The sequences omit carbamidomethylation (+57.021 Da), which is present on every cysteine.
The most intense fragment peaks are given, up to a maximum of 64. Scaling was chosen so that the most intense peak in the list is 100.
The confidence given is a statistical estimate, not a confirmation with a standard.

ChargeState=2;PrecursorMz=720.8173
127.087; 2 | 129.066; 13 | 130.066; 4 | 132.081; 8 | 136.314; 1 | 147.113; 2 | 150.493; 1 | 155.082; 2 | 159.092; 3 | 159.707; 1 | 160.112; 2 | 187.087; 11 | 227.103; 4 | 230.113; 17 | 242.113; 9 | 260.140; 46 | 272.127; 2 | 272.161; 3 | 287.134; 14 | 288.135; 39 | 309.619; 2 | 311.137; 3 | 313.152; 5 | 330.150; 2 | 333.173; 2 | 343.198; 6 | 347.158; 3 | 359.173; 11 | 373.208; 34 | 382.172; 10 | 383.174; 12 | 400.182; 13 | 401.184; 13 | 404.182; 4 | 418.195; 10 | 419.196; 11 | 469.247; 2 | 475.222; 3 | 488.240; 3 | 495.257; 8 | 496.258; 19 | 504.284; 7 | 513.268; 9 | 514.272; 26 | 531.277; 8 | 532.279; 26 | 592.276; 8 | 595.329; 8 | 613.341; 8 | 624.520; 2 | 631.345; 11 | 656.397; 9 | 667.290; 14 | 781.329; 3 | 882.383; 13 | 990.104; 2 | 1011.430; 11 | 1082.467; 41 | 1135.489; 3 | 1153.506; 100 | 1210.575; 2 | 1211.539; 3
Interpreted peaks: none made
Leading candidate: unassigned
Observed mass: 1439.620 Da

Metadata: The study's record names Spodoptera frugiperda and Trichoplusia ni. Experimental condition: strain: High Five; material: cells; extract: tryptic peptides, high pH reversed-phase prefractionated; method: MaxQuant Andromeda peak list, HCD FTMS. The protein sample was treated with trypsin for digestion. Charge deconvolution was applied to those fragments whose charge was readable.